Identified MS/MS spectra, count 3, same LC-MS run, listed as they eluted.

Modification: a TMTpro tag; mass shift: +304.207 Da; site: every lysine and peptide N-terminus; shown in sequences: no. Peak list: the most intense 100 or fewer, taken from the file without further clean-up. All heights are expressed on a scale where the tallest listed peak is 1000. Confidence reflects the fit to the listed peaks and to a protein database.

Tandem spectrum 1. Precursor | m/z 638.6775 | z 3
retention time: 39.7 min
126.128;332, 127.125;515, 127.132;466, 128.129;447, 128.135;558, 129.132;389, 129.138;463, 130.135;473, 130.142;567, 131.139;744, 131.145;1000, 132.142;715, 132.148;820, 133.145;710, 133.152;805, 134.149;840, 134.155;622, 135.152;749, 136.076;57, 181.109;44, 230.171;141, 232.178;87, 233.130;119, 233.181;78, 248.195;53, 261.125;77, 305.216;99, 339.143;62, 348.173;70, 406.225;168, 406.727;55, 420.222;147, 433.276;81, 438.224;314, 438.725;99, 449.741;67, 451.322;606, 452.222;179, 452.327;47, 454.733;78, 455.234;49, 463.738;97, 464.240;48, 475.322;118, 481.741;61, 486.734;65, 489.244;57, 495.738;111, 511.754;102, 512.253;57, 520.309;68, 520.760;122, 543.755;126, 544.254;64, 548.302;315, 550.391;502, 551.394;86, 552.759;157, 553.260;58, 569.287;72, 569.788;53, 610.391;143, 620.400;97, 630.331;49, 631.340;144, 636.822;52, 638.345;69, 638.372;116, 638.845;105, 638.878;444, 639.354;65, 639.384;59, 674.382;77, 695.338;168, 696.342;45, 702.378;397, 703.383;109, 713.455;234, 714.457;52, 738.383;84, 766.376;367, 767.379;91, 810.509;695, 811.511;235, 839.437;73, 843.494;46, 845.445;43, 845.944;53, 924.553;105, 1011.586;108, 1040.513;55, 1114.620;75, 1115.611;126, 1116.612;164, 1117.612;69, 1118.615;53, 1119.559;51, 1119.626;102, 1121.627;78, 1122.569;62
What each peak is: {"451.322": "y1", "550.391": "y2", "713.455": "y3", "810.509": "y4", "924.553": "y5", "1011.586": "y6", "433.276": "b1", "548.302": "b2", "695.338": "b3", "766.376": "b4", "452.222": "b5(2+)", "495.738": "b6(2+)", "552.759": "b7(2+)", "631.340": "b3-64", "702.378": "b4-64", "839.437": "b5-64", "486.734": "b6-18(2+)", "1040.513": "b7-64", "543.755": "b7-18(2+)", "520.309": "a2", "738.383": "a4", "233.130": "PY-28 internal", "261.125": "PY internal", "339.143": "HSN internal", "136.076": "imm(Y)", "305.216": "intact tag", "126.128": "tag reporter", "127.125": "tag reporter", "127.132": "tag reporter", "128.129": "tag reporter", "128.135": "tag reporter", "129.132": "tag reporter", "129.138": "tag reporter", "130.135": "tag reporter", "130.142": "tag reporter", "131.139": "tag reporter", "131.145": "tag reporter", "132.142": "tag reporter", "132.148": "tag reporter", "133.145": "tag reporter", "133.152": "tag reporter", "134.149": "tag reporter", "134.155": "tag reporter", "135.152": "tag reporter", "452.327": "y1 13C", "544.254": "b7-18(2+) 13C", "551.394": "y2 13C", "553.260": "b7(2+) 13C", "696.342": "b3 13C", "703.383": "b4-64 13C", "714.457": "y3 13C", "767.379": "b4 13C", "811.511": "y4 13C"}
Match: QDM(ox)AHSNPYVK (0.99)
Modified residues: oxidation on M3; Formula: C71[13C]14H134N18[15N]4O25S; Explained intensity: 79%; Bond coverage: 10 of 10

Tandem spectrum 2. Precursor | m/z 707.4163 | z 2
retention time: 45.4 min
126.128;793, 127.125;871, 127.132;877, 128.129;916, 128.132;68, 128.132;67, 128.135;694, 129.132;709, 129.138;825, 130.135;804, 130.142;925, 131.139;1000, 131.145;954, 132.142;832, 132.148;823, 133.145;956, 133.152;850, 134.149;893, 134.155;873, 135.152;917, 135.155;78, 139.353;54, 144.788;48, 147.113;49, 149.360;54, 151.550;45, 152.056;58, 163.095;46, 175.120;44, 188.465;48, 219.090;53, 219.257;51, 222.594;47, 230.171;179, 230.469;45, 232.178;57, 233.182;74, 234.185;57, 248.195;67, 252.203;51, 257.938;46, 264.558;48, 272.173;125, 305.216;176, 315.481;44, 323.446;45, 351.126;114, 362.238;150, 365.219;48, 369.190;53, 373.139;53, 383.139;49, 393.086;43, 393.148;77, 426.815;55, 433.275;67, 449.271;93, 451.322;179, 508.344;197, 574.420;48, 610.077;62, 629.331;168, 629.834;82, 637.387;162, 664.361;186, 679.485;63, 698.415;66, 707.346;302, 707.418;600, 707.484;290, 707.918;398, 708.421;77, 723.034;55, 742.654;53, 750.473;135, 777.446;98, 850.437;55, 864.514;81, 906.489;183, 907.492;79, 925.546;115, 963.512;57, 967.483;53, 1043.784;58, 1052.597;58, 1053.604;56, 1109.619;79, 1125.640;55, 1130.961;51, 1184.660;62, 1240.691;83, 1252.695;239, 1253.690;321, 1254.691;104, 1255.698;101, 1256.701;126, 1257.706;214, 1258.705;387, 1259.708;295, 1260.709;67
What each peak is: {"451.322": "y1", "508.344": "y2", "637.387": "y3", "750.473": "y4", "864.514": "y5", "1052.597": "y7", "362.238": "b1", "449.271": "b2", "664.361": "b4", "777.446": "b5", "906.489": "b6", "963.512": "b7", "698.415": "p-18(2+)", "707.418": "p(2+)", "305.216": "intact tag", "126.128": "tag reporter", "127.125": "tag reporter", "127.132": "tag reporter", "128.129": "tag reporter", "128.132": "tag reporter", "128.132": "tag reporter", "128.135": "tag reporter", "129.132": "tag reporter", "129.138": "tag reporter", "130.135": "tag reporter", "130.142": "tag reporter", "131.139": "tag reporter", "131.145": "tag reporter", "132.142": "tag reporter", "132.148": "tag reporter", "133.145": "tag reporter", "133.152": "tag reporter", "134.149": "tag reporter", "134.155": "tag reporter", "135.152": "tag reporter", "135.155": "tag reporter", "707.918": "p(2+) 13C", "708.421": "p(2+) 13C2", "907.492": "b6 13C", "1053.604": "y7 13C"}
Match: GSTNLEGK (0.99)
Modified residues: only the fixed ones; Formula: C48[13C]14H106N12[15N]4O20; Explained intensity: 77%; Bond coverage: 7 of 7

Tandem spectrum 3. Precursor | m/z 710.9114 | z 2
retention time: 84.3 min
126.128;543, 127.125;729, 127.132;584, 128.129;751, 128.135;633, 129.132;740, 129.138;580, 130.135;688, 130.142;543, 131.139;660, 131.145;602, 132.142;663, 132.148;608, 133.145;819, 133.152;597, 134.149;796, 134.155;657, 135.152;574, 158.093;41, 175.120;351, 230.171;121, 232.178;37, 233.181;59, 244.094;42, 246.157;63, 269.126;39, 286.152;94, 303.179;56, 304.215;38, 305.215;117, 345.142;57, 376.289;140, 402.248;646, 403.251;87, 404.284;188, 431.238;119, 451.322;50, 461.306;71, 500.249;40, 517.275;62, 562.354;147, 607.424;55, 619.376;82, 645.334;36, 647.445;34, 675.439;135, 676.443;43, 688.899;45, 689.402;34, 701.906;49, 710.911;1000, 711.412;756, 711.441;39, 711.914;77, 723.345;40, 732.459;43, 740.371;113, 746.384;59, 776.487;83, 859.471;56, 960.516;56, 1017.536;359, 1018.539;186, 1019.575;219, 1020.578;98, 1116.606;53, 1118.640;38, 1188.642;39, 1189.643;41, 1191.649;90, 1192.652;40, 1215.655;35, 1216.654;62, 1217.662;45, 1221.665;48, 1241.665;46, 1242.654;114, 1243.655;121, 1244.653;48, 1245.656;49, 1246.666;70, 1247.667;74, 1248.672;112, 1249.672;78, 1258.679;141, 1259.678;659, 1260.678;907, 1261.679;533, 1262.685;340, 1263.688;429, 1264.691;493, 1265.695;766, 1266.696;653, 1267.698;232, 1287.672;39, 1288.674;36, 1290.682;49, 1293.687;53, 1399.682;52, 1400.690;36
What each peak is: {"175.120": "y1", "303.179": "y2", "402.248": "y3", "517.275": "y4", "645.334": "y5", "746.384": "y6", "859.471": "y7", "960.516": "y8", "1017.536": "y9", "404.284": "b1", "461.306": "b2", "562.354": "b3", "675.439": "b4", "776.487": "b5", "1019.575": "b7", "1118.640": "b8", "158.093": "y1-17", "286.152": "y2-17", "500.249": "y4-17", "376.289": "a1", "647.445": "a4", "701.906": "p-18(2+)", "710.911": "p(2+)", "345.142": "TQD internal", "305.215": "intact tag", "126.128": "tag reporter", "127.125": "tag reporter", "127.132": "tag reporter", "128.129": "tag reporter", "128.135": "tag reporter", "129.132": "tag reporter", "129.138": "tag reporter", "130.135": "tag reporter", "130.142": "tag reporter", "131.139": "tag reporter", "131.145": "tag reporter", "132.142": "tag reporter", "132.148": "tag reporter", "133.145": "tag reporter", "133.152": "tag reporter", "134.149": "tag reporter", "134.155": "tag reporter", "135.152": "tag reporter", "403.251": "y3 13C", "676.443": "b4 13C", "711.412": "p(2+) 13C", "711.914": "p(2+) 13C2", "1018.539": "y9 13C", "1020.578": "b7 13C"}
Match: VGTLTQDVQR (0.99)
Modified residues: only the fixed ones; Formula: C54[13C]7H106N16[15N]2O20; Explained intensity: 69%; Bond coverage: 9 of 9

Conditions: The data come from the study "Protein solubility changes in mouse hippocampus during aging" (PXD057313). Source species: Mus musculus. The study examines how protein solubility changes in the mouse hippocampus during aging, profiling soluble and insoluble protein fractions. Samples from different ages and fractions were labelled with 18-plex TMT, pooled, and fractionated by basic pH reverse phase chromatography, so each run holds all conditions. The sample: run type: fraction series; material: hippocampus; fraction: 40. The sample was digested using trypsin. MS2 spectra: HCD, acquired on Orbitrap Exploris 480.